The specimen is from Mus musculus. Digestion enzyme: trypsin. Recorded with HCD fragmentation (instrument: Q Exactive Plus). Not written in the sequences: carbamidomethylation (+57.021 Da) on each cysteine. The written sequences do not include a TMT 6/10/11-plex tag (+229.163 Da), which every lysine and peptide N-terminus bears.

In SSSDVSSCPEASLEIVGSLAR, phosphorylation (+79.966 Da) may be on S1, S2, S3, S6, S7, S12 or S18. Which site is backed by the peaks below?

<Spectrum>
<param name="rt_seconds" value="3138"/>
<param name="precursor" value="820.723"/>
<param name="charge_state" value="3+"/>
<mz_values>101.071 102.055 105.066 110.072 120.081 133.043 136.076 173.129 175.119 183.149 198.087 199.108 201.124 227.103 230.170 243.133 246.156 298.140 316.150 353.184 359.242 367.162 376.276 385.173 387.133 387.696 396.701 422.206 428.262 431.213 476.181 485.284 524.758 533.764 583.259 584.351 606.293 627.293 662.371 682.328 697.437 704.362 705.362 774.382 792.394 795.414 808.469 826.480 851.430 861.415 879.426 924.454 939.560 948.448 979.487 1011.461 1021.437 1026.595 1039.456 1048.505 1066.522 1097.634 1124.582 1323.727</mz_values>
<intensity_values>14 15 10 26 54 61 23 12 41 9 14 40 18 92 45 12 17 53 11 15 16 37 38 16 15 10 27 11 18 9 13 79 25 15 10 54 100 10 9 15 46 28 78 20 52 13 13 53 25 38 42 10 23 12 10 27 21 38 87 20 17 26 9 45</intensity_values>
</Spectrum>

SSSDVSSCPEASLEIVGS(ph)LAR, modified at S18. For y6 at 682.328, y7 at 795.414 and y8 at 924.454, S18 gives a match and placement on S12 gives none. Fits S18, not S7: y6 at 682.328, b7 at 879.426 and b8 at 1039.456. It is S18, and not S6, that fits b6 at 792.394, b7 at 879.426 and b8 at 1039.456.

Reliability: 99%
Fragment ions:
y1 +R: 175.12
y2 +A: 246.16
y3 +L: 359.24
y5 +GS(ph): 583.26
y6 +V: 682.33
y7 +I: 795.41
y8 +E: 924.45
y10 +SL: 1124.58
b4: 606.29
b5 +V: 705.36
b6 +S: 792.39
b7 +S: 879.43
b8 +C: 1039.46
y4-H3PO4: 428.26
y5-H3PO4: 485.28
y6-H3PO4: 584.35
y7-H3PO4: 697.44
y8-H3PO4: 826.48
y9-H3PO4: 939.56
y10-H3PO4: 1026.60
y11-H3PO4: 1097.63
y13-H3PO4: 1323.73
y13-H3PO4++: 662.37
b6-H2O: 774.38
b7-H2O: 861.42
a7: 851.43
a8: 1011.46
internal SL-CO: 173.13
internal PE-CO: 199.11
internal SL: 201.12
internal PE: 227.10
internal LE: 243.13
internal PEA: 298.14
internal PEAS: 385.17
internal CPE: 387.13
imm E: 102.06
imm C(cam): 133.04
whole tag: 230.17